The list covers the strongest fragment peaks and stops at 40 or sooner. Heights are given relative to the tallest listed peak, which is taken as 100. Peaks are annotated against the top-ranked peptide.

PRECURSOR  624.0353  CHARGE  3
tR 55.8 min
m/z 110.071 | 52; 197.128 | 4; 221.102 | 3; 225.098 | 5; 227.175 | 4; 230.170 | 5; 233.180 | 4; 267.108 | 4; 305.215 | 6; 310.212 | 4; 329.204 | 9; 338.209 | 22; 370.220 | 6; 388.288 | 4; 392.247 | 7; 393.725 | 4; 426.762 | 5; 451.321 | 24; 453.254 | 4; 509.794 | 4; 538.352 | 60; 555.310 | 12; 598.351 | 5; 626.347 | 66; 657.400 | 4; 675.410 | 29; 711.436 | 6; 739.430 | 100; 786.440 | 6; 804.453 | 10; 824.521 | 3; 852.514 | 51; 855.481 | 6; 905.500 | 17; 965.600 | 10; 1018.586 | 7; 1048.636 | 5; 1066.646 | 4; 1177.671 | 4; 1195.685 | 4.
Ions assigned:
| m/z | ion |
|---|---|
| 110.071 | Imm-H |
| 225.098 | int HS |
| 227.175 | int LL |
| 267.108 | int EH |
| 305.215 | cleaved tag |
| 329.204 | y3-H2O++ |
| 338.209 | y3++ |
| 392.247 | b1+ |
| 393.725 | y4-H2O++ |
| 451.321 | y1+ |
| 453.254 | y5++ |
| 509.794 | y6++ |
| 538.352 | y2+ |
| 555.310 | b2+ |
| 598.351 | a3+ |
| 626.347 | b3+ |
| 657.400 | y3-H2O+ |
| 675.410 | y3+ |
| 711.436 | a4+ |
| 739.430 | b4+ |
| 786.440 | y4-H2O+ |
| 804.453 | y4+ |
| 824.521 | a5+ |
| 852.514 | b5+ |
| 905.500 | y5+ |
| 965.600 | b6+ |
| 1018.586 | y6+ |
| 1048.636 | b7-H2O+ |
| 1066.646 | b7+ |
| 1177.671 | b8-H2O+ |
| 1195.685 | b8+ |
Call: [TMTpro]-SYALLLTEHSK[TMTpro] - high, 99%
Modifications: a TMTpro tag on the N-terminus and a TMTpro tag on K11; Theoretical neutral mass: 1869.0857 Da; Precursor error: -0.9 ppm; Share of listed intensity explained: 93%; Bonds covered: 10 of 10; From protein: Protein TASOR 2 (TASOR2, Q5VWN6); Location: 655-665; Measured neutral mass: 1869.084 Da

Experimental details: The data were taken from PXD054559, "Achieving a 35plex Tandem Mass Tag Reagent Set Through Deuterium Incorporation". Sample from Homo sapiens. Conditions of this sample: material: cells. The enzyme used for digestion was trypsin. Fragmentation = HCD.